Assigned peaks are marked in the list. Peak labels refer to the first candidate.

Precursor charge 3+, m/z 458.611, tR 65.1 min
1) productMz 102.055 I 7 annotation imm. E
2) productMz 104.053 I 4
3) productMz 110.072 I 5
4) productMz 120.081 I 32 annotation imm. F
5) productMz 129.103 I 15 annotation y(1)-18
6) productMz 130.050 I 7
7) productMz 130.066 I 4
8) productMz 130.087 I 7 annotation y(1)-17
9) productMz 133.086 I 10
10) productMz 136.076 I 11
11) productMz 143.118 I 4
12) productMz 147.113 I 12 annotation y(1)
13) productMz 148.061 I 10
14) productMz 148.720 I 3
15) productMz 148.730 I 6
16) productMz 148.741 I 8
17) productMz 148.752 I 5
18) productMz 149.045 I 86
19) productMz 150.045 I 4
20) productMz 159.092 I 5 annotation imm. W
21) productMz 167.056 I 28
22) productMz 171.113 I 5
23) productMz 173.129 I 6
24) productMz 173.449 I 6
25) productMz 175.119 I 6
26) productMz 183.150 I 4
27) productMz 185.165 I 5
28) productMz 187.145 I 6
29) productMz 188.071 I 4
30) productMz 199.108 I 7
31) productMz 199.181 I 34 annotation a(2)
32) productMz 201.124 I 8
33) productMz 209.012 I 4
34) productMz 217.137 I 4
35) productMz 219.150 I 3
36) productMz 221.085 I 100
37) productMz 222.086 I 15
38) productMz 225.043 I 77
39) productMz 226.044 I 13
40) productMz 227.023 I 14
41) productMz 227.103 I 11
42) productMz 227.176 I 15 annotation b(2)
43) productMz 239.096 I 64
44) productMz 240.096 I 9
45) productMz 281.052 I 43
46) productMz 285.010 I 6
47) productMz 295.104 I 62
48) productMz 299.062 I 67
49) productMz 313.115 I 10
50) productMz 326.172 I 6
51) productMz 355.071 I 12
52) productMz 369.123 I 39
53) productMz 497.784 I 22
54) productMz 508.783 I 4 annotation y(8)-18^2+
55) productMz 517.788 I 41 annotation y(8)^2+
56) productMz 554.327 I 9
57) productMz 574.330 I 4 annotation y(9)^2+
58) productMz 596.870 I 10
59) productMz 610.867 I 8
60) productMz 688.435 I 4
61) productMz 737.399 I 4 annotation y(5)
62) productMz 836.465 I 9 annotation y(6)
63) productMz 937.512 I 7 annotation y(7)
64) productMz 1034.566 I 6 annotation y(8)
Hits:
- LLIPTVEKFWK | 0.99
Molecular formula: C69H108N14O15; Backbone bonds with an ion: 6 of 10; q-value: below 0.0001; Neutral mass: 1372.811 Da; Residues whose order the peaks leave open: E7-W10

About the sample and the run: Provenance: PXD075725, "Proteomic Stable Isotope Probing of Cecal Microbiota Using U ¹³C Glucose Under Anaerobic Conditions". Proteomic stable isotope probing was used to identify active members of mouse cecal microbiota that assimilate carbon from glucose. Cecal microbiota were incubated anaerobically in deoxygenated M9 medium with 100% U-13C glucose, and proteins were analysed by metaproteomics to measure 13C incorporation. Experimental condition: organism: mouse cecal microbiota; treatment: 100% U-13C glucose labelling; medium: deoxygenated M9 medium with 0.3 g/L sodium thioglycolate; setting: anaerobic incubation. The protease here was trypsin. The spectra come from Orbitrap Fusion Lumos, and fragmentation was by HCD.